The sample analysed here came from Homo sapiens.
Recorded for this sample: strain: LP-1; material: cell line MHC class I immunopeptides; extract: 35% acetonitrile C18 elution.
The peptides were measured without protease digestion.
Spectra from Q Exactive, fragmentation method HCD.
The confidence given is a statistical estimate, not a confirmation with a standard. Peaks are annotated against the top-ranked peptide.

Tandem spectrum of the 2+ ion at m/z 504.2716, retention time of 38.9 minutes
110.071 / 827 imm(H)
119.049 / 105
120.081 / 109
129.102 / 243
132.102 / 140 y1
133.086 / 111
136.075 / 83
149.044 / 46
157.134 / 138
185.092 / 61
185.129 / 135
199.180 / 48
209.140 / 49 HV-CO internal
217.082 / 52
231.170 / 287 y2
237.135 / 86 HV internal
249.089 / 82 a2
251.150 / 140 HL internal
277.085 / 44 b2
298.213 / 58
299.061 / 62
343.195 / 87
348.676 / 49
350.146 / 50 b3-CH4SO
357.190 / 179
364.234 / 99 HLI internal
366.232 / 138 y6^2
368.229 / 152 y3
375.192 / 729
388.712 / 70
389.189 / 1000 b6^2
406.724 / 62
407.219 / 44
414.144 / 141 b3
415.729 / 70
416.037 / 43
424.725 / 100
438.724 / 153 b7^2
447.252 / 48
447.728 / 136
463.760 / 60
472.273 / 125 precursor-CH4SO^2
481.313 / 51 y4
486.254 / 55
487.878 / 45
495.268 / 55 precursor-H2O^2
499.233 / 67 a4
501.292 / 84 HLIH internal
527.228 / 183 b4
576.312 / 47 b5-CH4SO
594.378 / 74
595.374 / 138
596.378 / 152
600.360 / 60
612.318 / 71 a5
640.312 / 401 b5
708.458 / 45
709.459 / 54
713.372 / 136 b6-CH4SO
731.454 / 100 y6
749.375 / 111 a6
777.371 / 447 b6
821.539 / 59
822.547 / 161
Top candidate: M[Oxidation]EHLIHVL
Posterior probability: 99%
Mods: oxidation on M1
Precursor error: +1.6 ppm
Matched intensity: 58%
Protein match: General vesicular transport factor p115 (USO1, O60763)
Location: 62-69
Precursor neutral mass: 1006.529 Da